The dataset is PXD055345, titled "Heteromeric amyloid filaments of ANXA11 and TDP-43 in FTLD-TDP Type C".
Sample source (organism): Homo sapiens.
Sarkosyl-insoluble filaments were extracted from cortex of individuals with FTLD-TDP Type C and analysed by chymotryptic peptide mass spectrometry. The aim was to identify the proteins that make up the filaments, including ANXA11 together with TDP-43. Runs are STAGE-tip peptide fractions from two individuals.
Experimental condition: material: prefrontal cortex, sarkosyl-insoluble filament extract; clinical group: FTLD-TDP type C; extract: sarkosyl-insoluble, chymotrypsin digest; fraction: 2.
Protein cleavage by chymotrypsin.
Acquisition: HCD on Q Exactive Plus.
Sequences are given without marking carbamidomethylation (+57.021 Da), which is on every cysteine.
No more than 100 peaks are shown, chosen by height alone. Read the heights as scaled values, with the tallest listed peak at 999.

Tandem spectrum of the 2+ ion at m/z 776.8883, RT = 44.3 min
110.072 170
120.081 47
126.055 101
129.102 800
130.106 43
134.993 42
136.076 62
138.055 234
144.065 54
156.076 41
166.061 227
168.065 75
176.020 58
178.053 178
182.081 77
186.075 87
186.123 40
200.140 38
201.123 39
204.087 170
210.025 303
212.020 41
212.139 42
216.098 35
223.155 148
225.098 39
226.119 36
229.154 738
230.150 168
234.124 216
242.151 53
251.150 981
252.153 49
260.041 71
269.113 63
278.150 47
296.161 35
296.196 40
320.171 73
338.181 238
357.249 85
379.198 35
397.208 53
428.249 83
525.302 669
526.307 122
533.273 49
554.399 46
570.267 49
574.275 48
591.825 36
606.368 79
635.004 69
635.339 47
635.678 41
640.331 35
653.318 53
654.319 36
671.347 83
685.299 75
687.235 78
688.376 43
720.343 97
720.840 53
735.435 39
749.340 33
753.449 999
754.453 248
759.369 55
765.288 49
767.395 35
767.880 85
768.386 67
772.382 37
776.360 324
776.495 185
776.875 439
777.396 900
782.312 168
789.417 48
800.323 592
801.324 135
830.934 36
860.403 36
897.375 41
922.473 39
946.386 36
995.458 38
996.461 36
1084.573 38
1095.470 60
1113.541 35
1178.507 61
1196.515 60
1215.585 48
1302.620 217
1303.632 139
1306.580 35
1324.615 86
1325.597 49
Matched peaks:
y7	753.45
b2	251.15
y2	229.15
int PPTTK	525.30
b7	800.32
y7 iso1	754.45
b3	338.18
y12	1302.62
imm H	110.07
int TK	230.15
b7-H2O	782.31
a2	223.16
y12 iso1	1303.63
b7 iso1	801.32
int PPTTK iso1	526.31
y13^2+	720.34
b12	1324.62
y3	357.25
precursor-H2O^2+	767.88
int PTTK	428.25
b6	685.30
b3-H2O	320.17
precursor-H2O^2+ iso1	768.39
b11-H2O	1178.51
b11	1196.52
b10	1095.47
y13^2+ iso1	720.84
int PPTT	397.21
b2 iso1	252.15
b5	570.27
y11	1215.59
int PPT-H2O	278.15
int TK-H2O	212.14
b8	897.38
y7-H2O	735.44
int HS	225.10
int PPT	296.16
Proposed peptide: LHSMTDDPPTTKPL
Estimated probability: 99%
PTMs: none
Molecular formula: C67H109N17O23S
Mass error: +1.1 ppm
Explained intensity: 52%
Bond coverage: 10 of 13
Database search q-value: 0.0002
Source protein: NADH dehydrogenase [ubiquinone] 1 alpha subcomplex subunit 12 (NDUFA12, Q9UI09)
Residues: 90-103
Organism: Homo sapiens
Measured neutral mass: 1551.762 Da
Order not shown by the fragments: M4-T5, P9-T10, P13-L14